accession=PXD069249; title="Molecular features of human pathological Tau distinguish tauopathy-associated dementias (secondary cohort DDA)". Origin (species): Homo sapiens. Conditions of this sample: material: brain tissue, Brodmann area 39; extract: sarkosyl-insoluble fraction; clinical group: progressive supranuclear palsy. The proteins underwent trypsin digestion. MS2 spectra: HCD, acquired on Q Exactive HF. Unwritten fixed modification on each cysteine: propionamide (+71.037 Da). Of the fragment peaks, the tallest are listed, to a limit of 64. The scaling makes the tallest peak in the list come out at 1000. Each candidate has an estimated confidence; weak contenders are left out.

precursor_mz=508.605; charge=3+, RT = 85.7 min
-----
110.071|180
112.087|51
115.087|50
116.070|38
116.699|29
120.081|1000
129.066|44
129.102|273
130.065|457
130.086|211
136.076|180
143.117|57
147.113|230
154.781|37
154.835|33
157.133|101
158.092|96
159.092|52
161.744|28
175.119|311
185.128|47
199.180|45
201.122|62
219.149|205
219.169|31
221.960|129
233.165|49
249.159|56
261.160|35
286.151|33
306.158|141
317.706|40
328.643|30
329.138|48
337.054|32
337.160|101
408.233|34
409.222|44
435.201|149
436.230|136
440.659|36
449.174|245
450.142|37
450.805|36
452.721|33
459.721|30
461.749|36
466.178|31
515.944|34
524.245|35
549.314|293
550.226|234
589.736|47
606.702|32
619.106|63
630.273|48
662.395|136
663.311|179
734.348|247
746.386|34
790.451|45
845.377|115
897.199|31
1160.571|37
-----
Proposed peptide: AAHGVLLQALDEMR
Estimated probability: 99%
Mods: none | Source protein: Immunity-related GTPase family Q protein (IRGQ, Q8WZA9) | Species: Homo sapiens | Order not fixed by the main ion series: A1-G4
Identified fragments: y1 = 175.12, y2 = 306.16, y3 = 435.20, y4 = 550.23, y5 = 663.31, y6 = 734.35, b4 = 337.16, b5 = 436.23, b6 = 549.31, b7 = 662.40, b8 = 790.45, y1-NH3 = 158.09, y7-NH3 = 845.38, a2 = 115.09, a5 = 408.23, imm(H) = 110.07, imm(R-NH3) = 112.09